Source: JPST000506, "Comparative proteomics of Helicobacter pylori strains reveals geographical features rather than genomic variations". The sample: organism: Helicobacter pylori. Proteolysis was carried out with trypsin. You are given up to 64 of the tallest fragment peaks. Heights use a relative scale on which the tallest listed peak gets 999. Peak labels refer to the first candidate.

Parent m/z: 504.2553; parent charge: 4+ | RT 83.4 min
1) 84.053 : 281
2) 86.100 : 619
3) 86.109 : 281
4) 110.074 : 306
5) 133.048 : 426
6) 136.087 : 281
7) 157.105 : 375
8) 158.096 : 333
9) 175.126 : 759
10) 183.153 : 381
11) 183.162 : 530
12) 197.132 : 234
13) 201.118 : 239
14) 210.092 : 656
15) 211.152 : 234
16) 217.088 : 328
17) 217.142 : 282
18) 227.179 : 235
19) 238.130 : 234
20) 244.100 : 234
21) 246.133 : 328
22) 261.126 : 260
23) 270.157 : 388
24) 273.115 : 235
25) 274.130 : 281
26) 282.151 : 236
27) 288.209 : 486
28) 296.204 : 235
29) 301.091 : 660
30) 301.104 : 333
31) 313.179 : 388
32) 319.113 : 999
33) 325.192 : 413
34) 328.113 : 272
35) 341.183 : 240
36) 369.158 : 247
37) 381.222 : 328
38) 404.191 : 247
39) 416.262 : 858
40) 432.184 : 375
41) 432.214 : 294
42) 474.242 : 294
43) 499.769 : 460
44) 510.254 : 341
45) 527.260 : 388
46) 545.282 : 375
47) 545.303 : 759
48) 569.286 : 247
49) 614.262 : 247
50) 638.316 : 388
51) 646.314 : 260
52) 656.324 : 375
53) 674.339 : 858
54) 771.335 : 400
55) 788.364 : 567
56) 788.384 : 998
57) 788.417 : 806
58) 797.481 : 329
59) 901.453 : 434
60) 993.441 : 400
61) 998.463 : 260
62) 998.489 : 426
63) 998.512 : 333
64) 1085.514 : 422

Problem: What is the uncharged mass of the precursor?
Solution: A neutral mass of 2012.992 Da follows from (m/z − 1.00728) × 4.

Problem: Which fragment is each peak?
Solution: 136.087 = y2-NH3++, 157.105 = y1-H2O, 158.096 = y1-NH3, 175.126 = y1, 227.179 = LL internal, 288.209 = y2, 301.091 = b3-H2O, 319.113 = b3, 325.192 = PIN internal, 404.191 = a4, 416.262 = y3, 432.184 = b4, 474.242 = SC[Carbamidomethyl]LL internal, 499.769 = y8++, 527.260 = b5-H2O, 545.282 = b5, 545.303 = y4, 638.316 = PSPINE internal, 646.314 = b6, 656.324 = y5-H2O, 674.339 = y5, 771.335 = y6-NH3, 788.384 = y6, 901.453 = y7, 998.463 = b10-H2O, 998.512 = y8

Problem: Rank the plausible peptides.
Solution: ASC[Carbamidomethyl]LLTDAPSPINEEQLR - 0.95; else ASC[Carbamidomethyl]LLTNAPSPINEEQLR at M+1 - 0.05